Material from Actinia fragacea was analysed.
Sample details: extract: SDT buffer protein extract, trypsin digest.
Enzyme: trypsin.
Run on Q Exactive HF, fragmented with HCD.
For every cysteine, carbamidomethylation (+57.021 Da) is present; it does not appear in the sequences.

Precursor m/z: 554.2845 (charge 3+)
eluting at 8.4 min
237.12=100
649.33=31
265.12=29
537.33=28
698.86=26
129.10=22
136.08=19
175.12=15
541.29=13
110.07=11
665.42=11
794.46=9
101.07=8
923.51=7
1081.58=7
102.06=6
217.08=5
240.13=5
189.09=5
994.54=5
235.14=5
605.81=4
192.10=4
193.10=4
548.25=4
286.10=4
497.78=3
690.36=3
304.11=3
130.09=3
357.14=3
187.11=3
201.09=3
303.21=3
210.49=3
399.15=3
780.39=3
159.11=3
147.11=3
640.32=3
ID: TYVSESAEEKPHKR
Confidence: confident, 99%
Theoretical neutral mass: 1659.8216 Da
Precursor mass error: +6.0 ppm
Share of listed intensity explained: 84%
Bond coverage: 12 of 13
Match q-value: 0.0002
Protein: Beta-arrestin-1-like isoform X1 (LOC116300307, A0A6P8IEZ3)
Location: 162-175
Annotation: 102.06 [immonium E], 110.07 [immonium H], 136.08 [immonium Y], 159.11 [internal VS-CO], 175.12 [y1], 187.11 [internal VS], 189.09 [internal SE-CO], 201.09 [internal AE], 217.08 [internal SE], 237.12 [a2], 265.12 [b2], 286.10 [internal SES-H2O], 303.21 [y2], 304.11 [internal SES], 497.78 [y8++], 537.33 [y4], 541.29 [y9++], 605.81 [y10++], 640.32 [y11-H2O++], 649.33 [y11++], 665.42 [y5], 690.36 [y12-NH3++], 698.86 [y12++], 780.39 [y13++], 794.46 [y6], 923.51 [y7], 994.54 [y8], 1081.58 [y9]